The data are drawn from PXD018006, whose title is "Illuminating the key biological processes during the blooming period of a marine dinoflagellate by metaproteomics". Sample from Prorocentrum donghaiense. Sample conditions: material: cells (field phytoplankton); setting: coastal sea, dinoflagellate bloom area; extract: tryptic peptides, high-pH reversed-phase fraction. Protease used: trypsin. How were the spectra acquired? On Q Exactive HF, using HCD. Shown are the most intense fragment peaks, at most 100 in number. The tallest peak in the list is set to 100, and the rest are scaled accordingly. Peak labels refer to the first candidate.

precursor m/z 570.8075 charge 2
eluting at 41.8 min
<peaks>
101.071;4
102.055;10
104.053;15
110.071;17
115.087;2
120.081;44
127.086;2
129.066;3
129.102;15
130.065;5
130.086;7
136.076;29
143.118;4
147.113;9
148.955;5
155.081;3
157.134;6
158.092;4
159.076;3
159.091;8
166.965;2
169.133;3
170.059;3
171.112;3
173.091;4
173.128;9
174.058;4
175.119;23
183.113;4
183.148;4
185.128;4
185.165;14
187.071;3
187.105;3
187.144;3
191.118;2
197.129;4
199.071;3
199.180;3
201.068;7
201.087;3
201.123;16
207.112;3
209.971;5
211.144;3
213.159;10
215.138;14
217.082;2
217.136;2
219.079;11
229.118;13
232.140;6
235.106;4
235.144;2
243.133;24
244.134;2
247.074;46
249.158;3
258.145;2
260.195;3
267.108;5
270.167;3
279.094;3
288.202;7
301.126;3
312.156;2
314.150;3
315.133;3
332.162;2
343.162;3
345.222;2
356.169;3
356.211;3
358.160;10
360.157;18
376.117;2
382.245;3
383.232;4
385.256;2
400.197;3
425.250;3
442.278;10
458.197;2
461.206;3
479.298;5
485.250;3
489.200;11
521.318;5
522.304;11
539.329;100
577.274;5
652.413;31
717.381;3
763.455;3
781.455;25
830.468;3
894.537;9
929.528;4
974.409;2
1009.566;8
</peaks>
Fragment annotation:
y1 175.119
y2 288.202
y3 345.222
y4 442.278
y5 539.329
y5^2 270.167
y6 652.413
y7 781.455
y8 894.537
y9 1009.566
b2 247.074
b3 360.157
b4 489.200
y1-17 158.092
y4-17 425.250
y5-17 522.304
a2 219.079
a3 332.162
a4 461.206
int(PG-28) 127.086
int(GL-28) 143.118
int(PG) 155.081
int(GL) 171.112
int(LP-28) 183.148
int(DI-28) 201.123
int(LP) 211.144
int(IE-28) 215.138
int(DI) 229.118
int(IE) 243.133
int(DIE) 358.160
immonium E 102.055
immonium M 104.053
Possible sequences:
1. MDIELPPGLR: 99%
Modified residues: none; Theoretical neutral mass: 1139.6009 Da; Precursor error: -0.4 ppm; Share of listed intensity explained: 56%; Backbone bonds with an ion: 9 of 9; From protein: DUF1995 domain-containing protein (PCOR1329_LOCUS85181, A0ABN9YHY0); Position in protein: 115-124; Measured neutral mass: 1139.600 Da; Residues the ladder does not order: none